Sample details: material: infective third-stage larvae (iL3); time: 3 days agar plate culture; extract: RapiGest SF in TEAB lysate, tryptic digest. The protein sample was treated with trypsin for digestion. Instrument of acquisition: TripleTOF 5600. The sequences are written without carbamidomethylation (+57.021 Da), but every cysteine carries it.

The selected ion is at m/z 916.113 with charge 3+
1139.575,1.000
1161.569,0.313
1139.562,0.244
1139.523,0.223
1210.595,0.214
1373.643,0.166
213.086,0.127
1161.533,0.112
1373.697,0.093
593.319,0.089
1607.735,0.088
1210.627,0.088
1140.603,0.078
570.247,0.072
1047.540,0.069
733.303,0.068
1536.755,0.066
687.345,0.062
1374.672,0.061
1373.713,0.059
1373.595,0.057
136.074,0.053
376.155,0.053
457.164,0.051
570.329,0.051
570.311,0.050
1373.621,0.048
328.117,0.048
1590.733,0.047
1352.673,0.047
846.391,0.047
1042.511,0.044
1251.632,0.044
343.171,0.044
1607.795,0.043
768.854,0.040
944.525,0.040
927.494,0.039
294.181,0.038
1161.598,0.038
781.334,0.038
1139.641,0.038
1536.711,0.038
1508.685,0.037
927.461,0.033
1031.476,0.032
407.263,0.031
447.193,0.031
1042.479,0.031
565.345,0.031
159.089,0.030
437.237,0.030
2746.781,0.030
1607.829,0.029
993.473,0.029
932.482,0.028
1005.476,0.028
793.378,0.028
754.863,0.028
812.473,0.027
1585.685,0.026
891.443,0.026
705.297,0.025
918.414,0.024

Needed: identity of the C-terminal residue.
The residue is lysine (K).

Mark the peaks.
y_2+ = 294.181; y_3+ = 407.263; y_4+ = 570.329; y_7+ = 927.494; y_8+ = 1042.511; y_9+ = 1139.562; y_10+ = 1210.595; y_11++ = 687.345; y_13++ = 793.378; b_3+ = 343.171; b_5+ = 593.319; b_8+ = 932.482; b_9+ = 1047.540; b_10+ = 1161.569; b_12+ = 1373.643; b_13+ = 1536.711; b_13++ = 768.854; b_14+ = 1607.735; b_14-NH3+ = 1590.733; b_20-H2O++ = 1161.533; PDDELY internal = 733.303; imm Y = 136.074; imm W = 159.089

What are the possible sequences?
GVWIHPEIDNPDYAPDDELYLFK - firm, 99%

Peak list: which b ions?
b3, b5, b8, b9, b10, b12, b13 and b14.

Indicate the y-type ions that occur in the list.
y2, y3, y4, y7, y8, y9, y10, y11 and y13.